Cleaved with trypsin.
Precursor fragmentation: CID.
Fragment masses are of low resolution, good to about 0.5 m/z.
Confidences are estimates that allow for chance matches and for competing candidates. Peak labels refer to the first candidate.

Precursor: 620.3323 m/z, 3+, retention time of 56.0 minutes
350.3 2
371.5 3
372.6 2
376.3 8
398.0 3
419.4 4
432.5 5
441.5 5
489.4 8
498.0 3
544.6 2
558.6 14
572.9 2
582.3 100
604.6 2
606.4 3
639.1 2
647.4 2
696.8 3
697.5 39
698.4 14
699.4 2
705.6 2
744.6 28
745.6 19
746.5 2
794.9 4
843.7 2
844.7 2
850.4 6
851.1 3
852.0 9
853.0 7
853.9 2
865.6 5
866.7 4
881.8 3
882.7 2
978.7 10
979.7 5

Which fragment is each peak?
| m/z | ion |
|---|---|
| 371.5 | y3 +VPR |
| 647.4 | y5 +FE |
| 744.6 | y6 +P |
| 881.8 | y7 +H |
| 441.5 | y7++ |
| 498.0 | y8++ +L |
| 582.3 | y10++ +PA |
| 419.4 | b1 +[+304.2071]-N |
| 697.5 | b3 +YD |
| 865.6 | b5 +PA |
| 978.7 | b6 +L |
| 558.6 | b7++ +H |
| 698.4 | b3 isotope |
| 979.7 | b6 isotope |

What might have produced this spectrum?
1. [+304.2071]-NYDPALHPFEVPR	confident, 99%

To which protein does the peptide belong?
DDB1- and CUL4-associated factor 13 (DCAF13, Q9NV06), residues 27 to 39.

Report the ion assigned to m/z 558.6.
The ion at m/z 558.6 is b7++, corresponding to the first 7 residues (NYDPALH), charge 2+.

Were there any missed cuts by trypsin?
No.

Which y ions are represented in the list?
y3, y5, y6, y7, y8 and y10.